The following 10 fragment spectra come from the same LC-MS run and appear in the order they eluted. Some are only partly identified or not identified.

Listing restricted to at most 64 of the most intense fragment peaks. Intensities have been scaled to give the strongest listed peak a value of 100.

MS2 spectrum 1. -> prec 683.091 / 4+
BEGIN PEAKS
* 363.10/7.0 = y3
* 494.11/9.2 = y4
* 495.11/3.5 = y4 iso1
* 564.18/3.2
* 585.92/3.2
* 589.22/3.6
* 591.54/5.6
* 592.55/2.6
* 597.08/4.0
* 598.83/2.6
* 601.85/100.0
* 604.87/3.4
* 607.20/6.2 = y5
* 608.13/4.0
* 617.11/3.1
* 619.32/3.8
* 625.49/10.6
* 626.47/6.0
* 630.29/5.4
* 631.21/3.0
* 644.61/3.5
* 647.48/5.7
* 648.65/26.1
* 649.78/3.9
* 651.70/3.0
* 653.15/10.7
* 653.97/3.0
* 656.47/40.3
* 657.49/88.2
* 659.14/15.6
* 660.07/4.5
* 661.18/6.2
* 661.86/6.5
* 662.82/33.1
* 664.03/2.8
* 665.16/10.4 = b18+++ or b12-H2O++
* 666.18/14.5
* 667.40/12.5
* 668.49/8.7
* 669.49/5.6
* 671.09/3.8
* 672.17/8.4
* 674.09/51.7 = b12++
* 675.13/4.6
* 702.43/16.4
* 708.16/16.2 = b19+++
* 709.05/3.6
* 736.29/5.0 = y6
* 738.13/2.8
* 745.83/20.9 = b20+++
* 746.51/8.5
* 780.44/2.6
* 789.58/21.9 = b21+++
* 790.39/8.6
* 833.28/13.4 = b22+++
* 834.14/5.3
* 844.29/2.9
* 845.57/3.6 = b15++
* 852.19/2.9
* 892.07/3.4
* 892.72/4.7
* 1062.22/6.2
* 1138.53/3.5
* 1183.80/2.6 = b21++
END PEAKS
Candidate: REGLLHSSHISEELTTTTEIMMGR at M+1
Certainty: very strong, 99%
Modified residues: none
Chemical formula: C113H190N34O40S2
Precursor neutral mass: 2728.335 Da (M+1 peak)
Stretches of unproven order: R1-E12, E13-T15, G23-R24

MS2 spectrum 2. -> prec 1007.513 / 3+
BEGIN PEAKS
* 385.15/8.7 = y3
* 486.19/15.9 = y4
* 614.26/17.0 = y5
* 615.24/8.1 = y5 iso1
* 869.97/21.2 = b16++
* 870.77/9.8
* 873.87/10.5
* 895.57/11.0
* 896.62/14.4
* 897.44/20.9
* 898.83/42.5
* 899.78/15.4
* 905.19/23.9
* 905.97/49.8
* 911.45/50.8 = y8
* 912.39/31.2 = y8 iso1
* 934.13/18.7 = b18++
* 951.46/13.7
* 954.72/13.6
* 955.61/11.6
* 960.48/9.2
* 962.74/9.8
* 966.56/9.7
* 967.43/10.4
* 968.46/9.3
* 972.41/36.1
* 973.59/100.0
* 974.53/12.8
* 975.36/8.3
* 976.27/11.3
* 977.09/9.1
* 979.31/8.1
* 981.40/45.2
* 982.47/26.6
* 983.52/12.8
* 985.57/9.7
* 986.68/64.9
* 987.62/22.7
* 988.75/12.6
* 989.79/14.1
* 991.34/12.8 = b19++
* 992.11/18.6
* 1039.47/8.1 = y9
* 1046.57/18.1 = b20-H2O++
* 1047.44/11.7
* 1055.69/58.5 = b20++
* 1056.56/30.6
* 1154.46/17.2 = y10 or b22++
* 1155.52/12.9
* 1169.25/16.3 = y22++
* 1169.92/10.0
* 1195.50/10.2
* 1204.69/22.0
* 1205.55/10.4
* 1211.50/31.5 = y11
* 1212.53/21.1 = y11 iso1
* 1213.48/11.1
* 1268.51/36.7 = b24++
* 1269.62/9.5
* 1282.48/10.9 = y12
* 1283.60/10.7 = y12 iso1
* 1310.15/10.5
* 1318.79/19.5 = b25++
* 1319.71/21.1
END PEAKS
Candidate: (cam)-FGGEHVPNSPFQVTALAGDQPTVQTPLR
Certainty: very weak, 25%
Other possibilities: FGGEH(cam)VPNSPFQVTALAGDQPTVQTPLR - very weak, 10%
Precursor neutral mass: 3019.517 Da

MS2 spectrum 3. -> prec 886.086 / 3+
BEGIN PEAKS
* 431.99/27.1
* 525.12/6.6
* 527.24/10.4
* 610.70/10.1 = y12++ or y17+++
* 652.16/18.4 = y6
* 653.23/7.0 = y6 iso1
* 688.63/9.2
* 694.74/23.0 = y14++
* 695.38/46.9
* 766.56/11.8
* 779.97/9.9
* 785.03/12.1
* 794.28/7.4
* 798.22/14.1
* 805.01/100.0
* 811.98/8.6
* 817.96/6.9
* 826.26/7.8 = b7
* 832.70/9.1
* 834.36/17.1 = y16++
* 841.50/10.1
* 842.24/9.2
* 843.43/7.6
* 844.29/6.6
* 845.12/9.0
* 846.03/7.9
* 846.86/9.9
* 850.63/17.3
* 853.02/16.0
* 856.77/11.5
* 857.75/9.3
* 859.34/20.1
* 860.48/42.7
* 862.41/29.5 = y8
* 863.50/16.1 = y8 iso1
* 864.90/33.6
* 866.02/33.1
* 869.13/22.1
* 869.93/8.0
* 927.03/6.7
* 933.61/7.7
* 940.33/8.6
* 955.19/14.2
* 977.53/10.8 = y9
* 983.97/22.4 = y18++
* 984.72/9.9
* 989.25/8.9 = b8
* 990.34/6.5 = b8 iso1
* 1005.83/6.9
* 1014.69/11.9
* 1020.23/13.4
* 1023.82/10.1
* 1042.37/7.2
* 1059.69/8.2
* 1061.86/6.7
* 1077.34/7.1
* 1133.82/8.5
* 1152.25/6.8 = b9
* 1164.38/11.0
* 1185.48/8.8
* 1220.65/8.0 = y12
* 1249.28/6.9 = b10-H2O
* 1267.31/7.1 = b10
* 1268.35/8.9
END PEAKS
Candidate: EDPAYLHYYDPAGGEDPLGAVHLR at M+1
Certainty: weak, 40%
Precursor neutral mass: 2655.236 Da (M+1 peak)

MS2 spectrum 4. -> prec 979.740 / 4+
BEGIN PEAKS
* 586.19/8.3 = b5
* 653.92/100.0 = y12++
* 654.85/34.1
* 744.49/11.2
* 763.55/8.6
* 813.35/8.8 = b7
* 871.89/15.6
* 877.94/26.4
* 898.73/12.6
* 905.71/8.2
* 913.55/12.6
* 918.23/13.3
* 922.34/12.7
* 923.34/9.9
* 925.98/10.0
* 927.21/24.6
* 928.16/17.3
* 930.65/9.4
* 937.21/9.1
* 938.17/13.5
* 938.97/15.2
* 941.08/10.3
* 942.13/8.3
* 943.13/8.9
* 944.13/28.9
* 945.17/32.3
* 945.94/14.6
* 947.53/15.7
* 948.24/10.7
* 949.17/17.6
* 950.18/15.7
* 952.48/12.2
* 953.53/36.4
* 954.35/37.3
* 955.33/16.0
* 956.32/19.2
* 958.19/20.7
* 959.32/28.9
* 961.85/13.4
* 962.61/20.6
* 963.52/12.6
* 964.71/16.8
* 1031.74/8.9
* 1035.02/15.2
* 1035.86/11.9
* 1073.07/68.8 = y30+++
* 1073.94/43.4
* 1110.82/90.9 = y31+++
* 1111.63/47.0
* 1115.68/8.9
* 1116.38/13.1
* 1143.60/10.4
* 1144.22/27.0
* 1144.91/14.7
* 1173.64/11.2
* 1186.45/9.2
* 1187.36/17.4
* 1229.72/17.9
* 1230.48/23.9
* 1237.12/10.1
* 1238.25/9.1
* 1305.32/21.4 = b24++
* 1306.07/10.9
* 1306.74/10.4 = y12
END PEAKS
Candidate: VEEEVINDQALQALSDSLGTRQPDPPSHVSQAEQVK at M+1
Certainty: moderate, 65%
Precursor neutral mass: 3914.931 Da (M+1 peak)

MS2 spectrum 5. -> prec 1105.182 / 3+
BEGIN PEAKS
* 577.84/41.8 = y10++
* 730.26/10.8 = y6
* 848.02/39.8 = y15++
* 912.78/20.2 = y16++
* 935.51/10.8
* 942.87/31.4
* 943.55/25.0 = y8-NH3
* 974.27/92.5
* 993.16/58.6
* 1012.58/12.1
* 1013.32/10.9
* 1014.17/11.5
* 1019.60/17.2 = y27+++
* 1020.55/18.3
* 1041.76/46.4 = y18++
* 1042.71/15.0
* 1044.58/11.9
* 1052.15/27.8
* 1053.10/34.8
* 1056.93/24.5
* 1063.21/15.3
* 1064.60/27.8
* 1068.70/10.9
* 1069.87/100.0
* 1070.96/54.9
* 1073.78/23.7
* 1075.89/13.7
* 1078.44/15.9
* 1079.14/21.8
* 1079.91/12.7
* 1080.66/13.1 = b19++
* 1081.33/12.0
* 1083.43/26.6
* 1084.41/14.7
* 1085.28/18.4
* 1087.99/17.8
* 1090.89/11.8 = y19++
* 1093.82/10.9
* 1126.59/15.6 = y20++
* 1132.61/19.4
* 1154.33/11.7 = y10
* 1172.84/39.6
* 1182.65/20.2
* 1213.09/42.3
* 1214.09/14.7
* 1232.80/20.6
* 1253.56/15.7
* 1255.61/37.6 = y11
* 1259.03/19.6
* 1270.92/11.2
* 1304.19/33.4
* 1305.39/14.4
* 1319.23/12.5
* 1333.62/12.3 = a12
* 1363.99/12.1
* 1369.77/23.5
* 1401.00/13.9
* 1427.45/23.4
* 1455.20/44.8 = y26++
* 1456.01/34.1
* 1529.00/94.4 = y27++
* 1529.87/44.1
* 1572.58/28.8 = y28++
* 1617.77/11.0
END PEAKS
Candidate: (cam)-LSFGDDIEQAVEEEPVQDTPPTELHFGEK
Certainty: very weak, 30%
Precursor neutral mass: 3312.524 Da

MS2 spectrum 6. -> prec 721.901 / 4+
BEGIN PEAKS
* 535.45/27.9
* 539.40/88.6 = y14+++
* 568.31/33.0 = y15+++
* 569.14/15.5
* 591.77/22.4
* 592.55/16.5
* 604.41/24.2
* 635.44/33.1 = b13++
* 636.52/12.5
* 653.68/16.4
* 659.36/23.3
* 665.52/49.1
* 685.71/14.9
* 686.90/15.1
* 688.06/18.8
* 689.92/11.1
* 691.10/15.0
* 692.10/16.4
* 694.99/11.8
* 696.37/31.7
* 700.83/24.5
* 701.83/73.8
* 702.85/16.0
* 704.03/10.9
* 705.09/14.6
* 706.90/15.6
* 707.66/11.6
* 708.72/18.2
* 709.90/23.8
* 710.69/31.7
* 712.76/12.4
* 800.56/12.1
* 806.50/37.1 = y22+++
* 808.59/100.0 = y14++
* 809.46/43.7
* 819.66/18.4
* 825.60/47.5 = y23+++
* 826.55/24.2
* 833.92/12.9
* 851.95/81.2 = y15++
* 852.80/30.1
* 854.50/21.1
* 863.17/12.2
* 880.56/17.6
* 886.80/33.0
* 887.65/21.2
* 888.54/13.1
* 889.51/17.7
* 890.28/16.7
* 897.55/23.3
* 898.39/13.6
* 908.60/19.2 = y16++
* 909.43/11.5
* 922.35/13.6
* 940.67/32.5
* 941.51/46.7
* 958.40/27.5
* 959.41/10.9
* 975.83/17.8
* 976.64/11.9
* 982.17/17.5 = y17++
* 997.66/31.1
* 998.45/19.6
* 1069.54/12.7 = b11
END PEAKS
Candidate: IIALGPTGAQFLSPVIVEIPH(cam)FASHGR
Certainty: very weak, 15%
Other possibilities: IIALGPTGAQFLSPVIVEIPHFASH(cam)GR - very weak, 15%
Precursor neutral mass: 2883.575 Da

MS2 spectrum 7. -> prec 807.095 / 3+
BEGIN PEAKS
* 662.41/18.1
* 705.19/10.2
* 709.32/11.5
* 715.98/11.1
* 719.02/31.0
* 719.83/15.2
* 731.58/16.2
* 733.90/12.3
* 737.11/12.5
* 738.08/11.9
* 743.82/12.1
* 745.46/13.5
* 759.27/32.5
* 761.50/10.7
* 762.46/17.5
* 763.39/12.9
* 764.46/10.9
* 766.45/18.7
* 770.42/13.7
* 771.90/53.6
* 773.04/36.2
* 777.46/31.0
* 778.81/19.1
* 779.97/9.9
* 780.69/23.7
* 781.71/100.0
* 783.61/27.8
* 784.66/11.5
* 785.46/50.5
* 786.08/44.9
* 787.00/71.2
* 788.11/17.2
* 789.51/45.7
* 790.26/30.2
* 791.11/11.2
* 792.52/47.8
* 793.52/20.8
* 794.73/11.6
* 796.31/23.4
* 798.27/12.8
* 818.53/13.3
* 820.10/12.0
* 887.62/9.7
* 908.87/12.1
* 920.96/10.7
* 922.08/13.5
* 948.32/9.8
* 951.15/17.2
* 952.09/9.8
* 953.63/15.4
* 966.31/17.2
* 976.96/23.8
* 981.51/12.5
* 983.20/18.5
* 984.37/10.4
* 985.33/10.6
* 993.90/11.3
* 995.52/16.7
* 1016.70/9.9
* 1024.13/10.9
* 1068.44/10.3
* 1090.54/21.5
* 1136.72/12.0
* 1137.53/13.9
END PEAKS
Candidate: none found
Precursor neutral mass: 2418.263 Da

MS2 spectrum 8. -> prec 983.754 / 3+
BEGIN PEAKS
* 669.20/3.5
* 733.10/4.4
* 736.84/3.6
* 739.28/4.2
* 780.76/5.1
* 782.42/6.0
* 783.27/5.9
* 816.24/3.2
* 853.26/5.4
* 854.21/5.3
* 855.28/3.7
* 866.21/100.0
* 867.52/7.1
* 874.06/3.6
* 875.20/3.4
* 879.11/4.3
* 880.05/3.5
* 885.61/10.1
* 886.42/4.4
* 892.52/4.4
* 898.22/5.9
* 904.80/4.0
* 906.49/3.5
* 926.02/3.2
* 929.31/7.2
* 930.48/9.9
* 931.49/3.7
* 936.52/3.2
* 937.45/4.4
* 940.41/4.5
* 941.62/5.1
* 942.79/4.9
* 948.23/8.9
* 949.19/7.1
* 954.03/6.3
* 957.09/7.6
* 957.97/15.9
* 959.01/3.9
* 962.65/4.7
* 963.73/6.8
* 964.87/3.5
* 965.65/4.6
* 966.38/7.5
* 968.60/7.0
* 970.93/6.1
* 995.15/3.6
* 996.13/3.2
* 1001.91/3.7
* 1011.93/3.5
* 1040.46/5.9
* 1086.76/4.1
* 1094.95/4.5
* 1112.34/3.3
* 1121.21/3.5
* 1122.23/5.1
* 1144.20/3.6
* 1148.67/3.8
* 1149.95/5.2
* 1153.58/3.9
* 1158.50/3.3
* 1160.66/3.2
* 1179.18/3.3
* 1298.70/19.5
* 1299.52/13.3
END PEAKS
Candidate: (cam)-LTYAYFIGGDAGDAFDGYDFGDDPSDK
Certainty: very weak, 35%
Precursor neutral mass: 2948.240 Da

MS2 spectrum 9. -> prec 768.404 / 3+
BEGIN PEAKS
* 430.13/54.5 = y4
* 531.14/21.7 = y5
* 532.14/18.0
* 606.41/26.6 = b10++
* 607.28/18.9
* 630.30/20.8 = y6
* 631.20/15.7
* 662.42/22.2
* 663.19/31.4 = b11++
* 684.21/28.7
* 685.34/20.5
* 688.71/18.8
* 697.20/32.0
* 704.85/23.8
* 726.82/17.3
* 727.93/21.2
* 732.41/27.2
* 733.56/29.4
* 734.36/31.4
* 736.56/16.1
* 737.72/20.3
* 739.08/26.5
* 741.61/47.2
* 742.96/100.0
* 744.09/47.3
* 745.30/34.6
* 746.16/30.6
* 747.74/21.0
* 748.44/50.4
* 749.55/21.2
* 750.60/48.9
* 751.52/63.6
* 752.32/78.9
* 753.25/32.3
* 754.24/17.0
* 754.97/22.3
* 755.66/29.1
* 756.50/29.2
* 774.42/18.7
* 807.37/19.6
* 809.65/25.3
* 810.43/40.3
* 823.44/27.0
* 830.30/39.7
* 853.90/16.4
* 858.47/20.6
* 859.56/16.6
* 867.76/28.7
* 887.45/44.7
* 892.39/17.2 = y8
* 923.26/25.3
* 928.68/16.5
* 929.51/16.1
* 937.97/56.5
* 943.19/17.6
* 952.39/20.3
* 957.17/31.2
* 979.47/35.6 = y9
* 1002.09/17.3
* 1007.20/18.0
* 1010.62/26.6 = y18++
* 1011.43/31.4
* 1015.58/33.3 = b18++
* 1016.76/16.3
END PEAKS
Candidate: (cam)-LLTPTDTPEWLSFDVTGVVR
Certainty: very weak, 35%
Precursor neutral mass: 2302.190 Da

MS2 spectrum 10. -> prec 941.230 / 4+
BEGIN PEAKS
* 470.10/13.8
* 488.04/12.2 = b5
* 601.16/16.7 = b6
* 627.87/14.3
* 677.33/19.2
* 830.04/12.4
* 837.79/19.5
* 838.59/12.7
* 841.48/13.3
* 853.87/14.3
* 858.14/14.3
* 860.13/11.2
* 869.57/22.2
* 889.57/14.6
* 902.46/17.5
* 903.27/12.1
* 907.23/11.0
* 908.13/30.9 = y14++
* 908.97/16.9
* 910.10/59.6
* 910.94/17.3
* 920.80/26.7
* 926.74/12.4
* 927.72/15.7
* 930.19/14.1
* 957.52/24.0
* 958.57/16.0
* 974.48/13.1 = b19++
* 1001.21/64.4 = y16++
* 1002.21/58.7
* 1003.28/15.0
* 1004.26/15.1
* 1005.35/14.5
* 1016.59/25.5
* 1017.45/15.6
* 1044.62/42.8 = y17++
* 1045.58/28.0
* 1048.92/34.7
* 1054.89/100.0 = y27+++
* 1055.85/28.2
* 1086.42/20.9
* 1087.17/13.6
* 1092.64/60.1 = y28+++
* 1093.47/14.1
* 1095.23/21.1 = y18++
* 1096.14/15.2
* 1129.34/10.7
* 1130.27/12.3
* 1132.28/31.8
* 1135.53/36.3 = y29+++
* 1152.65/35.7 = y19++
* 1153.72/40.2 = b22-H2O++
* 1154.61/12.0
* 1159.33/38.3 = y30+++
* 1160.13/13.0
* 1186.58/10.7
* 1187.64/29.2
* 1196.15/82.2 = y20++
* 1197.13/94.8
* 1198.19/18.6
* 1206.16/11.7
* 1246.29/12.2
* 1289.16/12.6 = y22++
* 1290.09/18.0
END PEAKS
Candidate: SSIAELNN(deam)NIQSVSDTSSVTFQYLTLLKDMWKK
Certainty: very weak, 30%
Other possibilities: SSIAELN(deam)NNIQSVSDTSSVTFQYLTLLKDMWKK - very weak, 25%; SSIAELNNN(deam)IQSVSDTSSVTFQYLTLLKDMWKK - very weak, 25%; SSIAELNNNIQ(deam)SVSDTSSVTFQYLTLLKDMWKK - very weak, 15%
Precursor neutral mass: 3760.891 Da

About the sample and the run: Protease used: trypsin. The experiment used CID for fragmentation. MS2 resolution: low (0.5 m/z tolerance).